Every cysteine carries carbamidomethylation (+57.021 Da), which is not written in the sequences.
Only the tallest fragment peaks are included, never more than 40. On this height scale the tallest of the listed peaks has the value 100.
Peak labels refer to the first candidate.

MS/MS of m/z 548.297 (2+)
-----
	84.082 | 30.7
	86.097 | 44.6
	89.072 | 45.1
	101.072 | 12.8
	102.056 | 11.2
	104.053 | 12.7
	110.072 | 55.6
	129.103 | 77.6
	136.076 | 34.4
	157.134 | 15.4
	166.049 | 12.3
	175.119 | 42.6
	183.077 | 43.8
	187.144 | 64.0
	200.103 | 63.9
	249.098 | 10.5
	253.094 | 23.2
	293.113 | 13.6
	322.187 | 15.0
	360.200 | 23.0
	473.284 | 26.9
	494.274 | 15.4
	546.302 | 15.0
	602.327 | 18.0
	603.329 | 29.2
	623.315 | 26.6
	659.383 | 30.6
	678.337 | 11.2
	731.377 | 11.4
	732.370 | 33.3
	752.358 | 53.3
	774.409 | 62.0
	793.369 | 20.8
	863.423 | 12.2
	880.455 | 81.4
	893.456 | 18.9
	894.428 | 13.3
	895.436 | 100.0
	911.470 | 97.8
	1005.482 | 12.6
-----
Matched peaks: 175.119 is y1; 546.302 is y5; 659.383 is y6; 774.409 is y7; 911.470 is y8; 322.187 is b3; 893.456 is y8-H2O; 157.134 is a2; 86.097 is L/I immonium; 101.072 is Q immonium; 110.072 is H immonium
Best hit: ALHDLVQSGR [0.99]
Modifications: none
Theoretical neutral mass: 1094.5833 Da
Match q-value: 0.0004
Source protein: NADP-dependent oxidoreductase domain-containing protein (SMACR_07934, A0A8S8ZDH5)
Species: Sordaria macrospora
Precursor neutral mass: 1094.579 Da
Order not fixed by the main ion series: A1-L2, V6-G9

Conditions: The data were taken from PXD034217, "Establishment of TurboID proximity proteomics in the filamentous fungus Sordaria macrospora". Source organism: Sordaria macrospora. Experimental condition: material: mycelium; medium: Sordaria Westergaard's medium with 50 nM biotin and 40 mg/L arginine; time: 4 days growth; treatment: biotin boost 10 µM, 30 min; extract: biotin affinity purification (Strep-Tactin). Cleavage enzyme: trypsin. Data were collected on Q Exactive HF. The peak lists were processed by MaxQuant, which moves fragments of known charge to their 1+ m/z.